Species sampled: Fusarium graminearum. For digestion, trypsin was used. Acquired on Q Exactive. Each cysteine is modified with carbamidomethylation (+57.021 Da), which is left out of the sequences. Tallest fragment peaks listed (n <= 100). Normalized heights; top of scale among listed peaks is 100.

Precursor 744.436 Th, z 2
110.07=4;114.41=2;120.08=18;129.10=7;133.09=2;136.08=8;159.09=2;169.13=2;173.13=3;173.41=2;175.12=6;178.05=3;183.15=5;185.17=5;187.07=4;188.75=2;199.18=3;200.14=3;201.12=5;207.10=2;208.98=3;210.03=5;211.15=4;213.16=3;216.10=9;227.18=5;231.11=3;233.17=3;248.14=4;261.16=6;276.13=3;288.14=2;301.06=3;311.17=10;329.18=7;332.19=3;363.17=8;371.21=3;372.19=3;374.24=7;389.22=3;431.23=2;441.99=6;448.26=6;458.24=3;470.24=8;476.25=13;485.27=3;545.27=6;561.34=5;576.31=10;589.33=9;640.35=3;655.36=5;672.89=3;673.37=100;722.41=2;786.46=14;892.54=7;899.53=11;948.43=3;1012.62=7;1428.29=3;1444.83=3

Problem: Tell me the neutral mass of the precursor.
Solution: From (m/z − 1.00728) × 2 we get 1486.857 Da.

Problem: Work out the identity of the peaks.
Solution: y(6) (673.37) | immonium F (120.08) | b(4) (476.25) | y(8) (899.53) | b(3)-18 (311.17) | y(5) (576.31) | b(5) (589.33) | internal SQ (216.10) | internal PPFQ (470.24) | internal SQF (363.17) | b(3) (329.18) | y(9) (1012.62) | y(1)-18 (129.10) | internal FII (374.24) | internal FI (261.16) | a(4) (448.26) | b(2) (201.12) | internal II (227.18) | a(5) (561.34) | internal LP-28 (183.15) | internal LP (211.15) | internal QF-28 (248.14) | internal QF (276.13) | a(2) (173.13) | internal FI-28 (233.17) | b(4)-18 (458.24) | internal II-28 (199.18) | y(3) (332.19) | internal QFI (389.22)

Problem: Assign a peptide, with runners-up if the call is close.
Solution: LSQFIILPPFQGK
P(correct): 99%

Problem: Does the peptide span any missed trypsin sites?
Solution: Zero missed sites.

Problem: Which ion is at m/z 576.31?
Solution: The identity of the m/z 576.31 peak is y(5): the last 5 residues (PFQGK), charge 1+.

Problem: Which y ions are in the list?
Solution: y3, y5, y6, y8 and y9.

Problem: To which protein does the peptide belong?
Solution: Histone acetyltransferase type B catalytic subunit (HAT1, Q4I6A4, Gibberella zeae), residues 252 to 264.